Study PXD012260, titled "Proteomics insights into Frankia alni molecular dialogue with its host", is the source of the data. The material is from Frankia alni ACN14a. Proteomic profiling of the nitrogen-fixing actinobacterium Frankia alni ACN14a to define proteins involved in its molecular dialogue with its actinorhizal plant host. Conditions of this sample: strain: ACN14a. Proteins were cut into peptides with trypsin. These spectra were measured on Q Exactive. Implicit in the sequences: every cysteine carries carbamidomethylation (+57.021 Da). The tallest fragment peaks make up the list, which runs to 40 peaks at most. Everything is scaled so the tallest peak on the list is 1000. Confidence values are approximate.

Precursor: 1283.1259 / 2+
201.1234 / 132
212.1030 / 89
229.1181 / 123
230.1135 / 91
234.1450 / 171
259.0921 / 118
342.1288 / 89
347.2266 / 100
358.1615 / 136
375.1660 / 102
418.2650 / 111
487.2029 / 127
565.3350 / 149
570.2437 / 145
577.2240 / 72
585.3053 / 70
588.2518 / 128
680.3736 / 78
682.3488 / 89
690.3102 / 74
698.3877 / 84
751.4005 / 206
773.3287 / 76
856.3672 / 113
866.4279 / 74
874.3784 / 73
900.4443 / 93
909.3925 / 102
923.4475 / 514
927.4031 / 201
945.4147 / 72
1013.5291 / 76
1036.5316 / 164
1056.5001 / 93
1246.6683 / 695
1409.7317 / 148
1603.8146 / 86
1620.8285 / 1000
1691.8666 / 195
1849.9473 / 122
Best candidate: DIEETQGTAPNYPLIGDADFAISK
Confidence: secure
PTMs: none; Formula: C113H173N27O41; Monoisotopic mass: 2564.2282 Da; Source protein: Anti-oxydant protein, AhpC/TSA family (FRAAL0302, Q0RTW8); Location: 83-106; Precursor neutral mass: 2564.237 Da; Order taken from the database: D1-I2, P10-N11, P13-L14, A18-D19, S23-K24
Ion assignments: 234.1450 -> y2 +SK; 347.2266 -> y3 +I; 418.2650 -> y4 +A; 565.3350 -> y5 +F; 751.4005 -> y7 +AD; 866.4279 -> y8 +D; 923.4475 -> y9 +G; 1036.5316 -> y10 +I; 1246.6683 -> y12 +PL; 1409.7317 -> y13 +Y; 1620.8285 -> y15 +PN; 1691.8666 -> y16 +A; 1849.9473 -> y18 +GT; 229.1181 -> b2 +DI; 358.1615 -> b3 +E; 487.2029 -> b4 +E; 588.2518 -> b5 +T; 773.3287 -> b7 +QG; 874.3784 -> b8 +T; 945.4147 -> b9 +A; 1603.8146 -> y15-NH3; 570.2437 -> b5-H2O; 856.3672 -> b8-H2O; 927.4031 -> b9-H2O; 201.1234 -> a2; 212.1030 -> int(PN); 230.1135 -> int(TQ); 259.0921 -> int(EE); 375.1660 -> int(PNY); 585.3053 -> int(PNYPL); 698.3877 -> int(PNYPLI)